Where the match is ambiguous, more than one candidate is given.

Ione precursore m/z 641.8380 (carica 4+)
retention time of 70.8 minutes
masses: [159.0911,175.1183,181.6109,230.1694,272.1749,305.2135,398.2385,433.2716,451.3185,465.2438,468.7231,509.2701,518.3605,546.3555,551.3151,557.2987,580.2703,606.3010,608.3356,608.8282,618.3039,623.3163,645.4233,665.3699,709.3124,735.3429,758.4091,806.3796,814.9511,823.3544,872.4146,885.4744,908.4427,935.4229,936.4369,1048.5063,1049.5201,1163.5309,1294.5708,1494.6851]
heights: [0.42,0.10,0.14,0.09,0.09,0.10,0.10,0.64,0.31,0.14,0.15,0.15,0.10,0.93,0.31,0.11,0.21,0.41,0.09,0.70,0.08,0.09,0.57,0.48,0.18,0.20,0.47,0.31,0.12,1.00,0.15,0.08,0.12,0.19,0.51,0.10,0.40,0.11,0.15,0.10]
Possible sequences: {"(tmtpro)-QLVPASGLTVMDLEAEGTC(cam)LR": "very high, 99%"}
Mods: a TMTpro tag on the N-terminus and carbamidomethylation on C19; Precursor mass error: -3.2 ppm; Matched intensity: 37%
Explained peaks: 175.12 -> y(1) +R | 606.30 -> y(5) | 735.34 -> y(6) +E | 806.38 -> y(7) +A | 935.42 -> y(8) +E | 1048.51 -> y(9) +L | 1163.53 -> y(10) +D | 1294.57 -> y(11) +M | 1494.69 -> y(13) +TV | 433.27 -> b(1) +(tmtpro)-Q | 546.36 -> b(2) +L | 645.42 -> b(3) +V | 518.36 -> a(2) | 305.21 -> tag ion

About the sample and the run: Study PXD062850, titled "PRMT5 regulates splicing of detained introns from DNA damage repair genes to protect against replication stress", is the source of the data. This sample is of Homo sapiens origin. Urea lysis, reduction and alkylation, chloroform-methanol precipitation, LysC/trypsin digestion, TMT labelling, basic pH reversed-phase fractionation (96 concatenated to 24, 12 analysed), LC-MS/MS on Orbitrap Eclipse. Conditions of this sample: material: Merkel cell carcinoma cells. The proteins were cleaved with trypsin. These are HCD spectra acquired on Orbitrap Eclipse.